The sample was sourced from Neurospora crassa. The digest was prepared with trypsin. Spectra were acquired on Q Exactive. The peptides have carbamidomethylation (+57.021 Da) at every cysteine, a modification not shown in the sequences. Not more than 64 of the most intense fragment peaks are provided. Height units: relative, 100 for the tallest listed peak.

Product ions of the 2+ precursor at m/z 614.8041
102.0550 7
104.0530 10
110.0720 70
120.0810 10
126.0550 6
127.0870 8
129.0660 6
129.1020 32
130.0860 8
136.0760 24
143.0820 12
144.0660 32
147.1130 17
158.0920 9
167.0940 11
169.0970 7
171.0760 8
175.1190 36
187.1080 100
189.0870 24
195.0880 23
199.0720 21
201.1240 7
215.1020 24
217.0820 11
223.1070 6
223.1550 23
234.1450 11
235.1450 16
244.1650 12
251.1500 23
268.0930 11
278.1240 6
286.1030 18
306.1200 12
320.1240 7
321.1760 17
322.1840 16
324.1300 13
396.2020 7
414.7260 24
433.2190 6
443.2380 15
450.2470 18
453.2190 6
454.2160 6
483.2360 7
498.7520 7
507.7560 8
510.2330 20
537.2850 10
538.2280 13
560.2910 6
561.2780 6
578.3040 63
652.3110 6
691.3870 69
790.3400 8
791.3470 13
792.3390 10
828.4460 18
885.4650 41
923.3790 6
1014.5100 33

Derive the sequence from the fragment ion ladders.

In neutral form, the 2+ precursor at m/z 614.8041 has a mass of 1227.594 Da.

y ladder (C-terminus first), start = water + proton (19.018):
y1 175.1190: +156.1012 = R
y2 322.1840: +147.0650 = F
y3 450.2470: +128.0630 = Q
y4 578.3040: +128.0570 = Q
y5 691.3870: +113.0830 = L/I
y6 828.4460: +137.0590 = H
y7 885.4650: +57.0190 = G
y8 1014.5100: +129.0450 = E
Step from the last y ion to MH+: 214.09 = perhaps D + V (order unknown)

Reading from the N-terminal end, the b series starts at a proton (1.007):
b2 215.1020: +214.0947 = perhaps D + V (order unknown)
b(n) 538.2280: +323.1260 = perhaps H + W (order unknown)

Result: <214.0947>EGHLQQFR, incomplete where a mass is shown. Each L may be isoleucine.

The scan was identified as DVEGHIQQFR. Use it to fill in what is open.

DV weighs 214.095, for the gap of 214.0947.
Peptide mass: 1227.600 Da (calculated).

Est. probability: 0.99
Peak identities: imm. E (102.0550), imm. H (110.0720), imm. F (120.0810), y1-NH3 (158.0920), internal GH-CO (167.0940), y1 (175.1190), a2 (187.1080), internal GH (195.0880), b2 (215.1020), internal HI-CO (223.1550), internal HI (251.1500), internal EGH-H2O (306.1200), y2 (322.1840), internal EGH (324.1300), y6++ (414.7260), y3-NH3 (433.2190), y7++ (443.2380), y3 (450.2470), b8++ (454.2160), y8-H2O++ (498.7520), y8++ (507.7560), a5 (510.2330), b5 (538.2280), y4-H2O (560.2910), y4-NH3 (561.2780), y4 (578.3040), y5 (691.3870), y6 (828.4460), y7 (885.4650), y8 (1014.5100)